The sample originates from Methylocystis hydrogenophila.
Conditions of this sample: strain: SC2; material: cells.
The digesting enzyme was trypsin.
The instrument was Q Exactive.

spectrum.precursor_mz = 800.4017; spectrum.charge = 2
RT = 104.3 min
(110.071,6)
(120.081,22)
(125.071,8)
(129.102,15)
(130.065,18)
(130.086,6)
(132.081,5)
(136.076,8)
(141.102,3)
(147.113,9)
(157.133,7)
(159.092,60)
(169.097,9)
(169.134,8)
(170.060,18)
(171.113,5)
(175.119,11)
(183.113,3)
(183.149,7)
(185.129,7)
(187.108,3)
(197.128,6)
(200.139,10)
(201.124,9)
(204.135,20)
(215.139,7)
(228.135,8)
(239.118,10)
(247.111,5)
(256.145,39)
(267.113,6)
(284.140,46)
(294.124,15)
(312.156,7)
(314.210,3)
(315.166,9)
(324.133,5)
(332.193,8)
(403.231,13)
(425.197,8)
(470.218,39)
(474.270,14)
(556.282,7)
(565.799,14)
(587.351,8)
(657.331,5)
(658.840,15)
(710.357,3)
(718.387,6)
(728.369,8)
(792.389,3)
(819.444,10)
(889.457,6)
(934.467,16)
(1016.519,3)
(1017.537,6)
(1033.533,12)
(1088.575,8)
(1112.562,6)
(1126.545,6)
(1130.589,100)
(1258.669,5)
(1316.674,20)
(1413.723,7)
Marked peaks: 147.11 y1+ | 204.14 y2+ | 332.19 y3+ | 403.23 y4+ | 474.27 y5+ | 587.35 y6+ | 718.39 y7+ | 819.44 y8+ | 934.47 y9+ | 1033.53 y10+ | 1130.59 y11+ | 565.80 y11++ | 1316.67 y12+ | 658.84 y12++ | 1413.72 y13+ | 284.14 b2+ | 470.22 b3+ | 1126.55 b9+ | 129.10 y1-H2O+ | 130.09 y1-NH3+ | 187.11 y2-NH3+ | 315.17 y3-NH3+ | 1016.52 y10-NH3+ | 256.15 a2+ | 157.13 int. LA-CO | 169.13 int. PV-CO | 185.13 int. LA | 197.13 int. PV | 312.16 int. PVD | 657.33 int. PVDTML | 159.09 imm W
Peptide matches:
  WPWPVDTMLAAQGK | near certain, 99%
Monoisotopic mass: 1598.7915 Da
Error: -1.7 ppm
Intensity explained: 67%
Bonds covered: 13 of 13
From protein: Cytochrome c domain-containing protein (F7D13_10705, A0ABX6EJY8)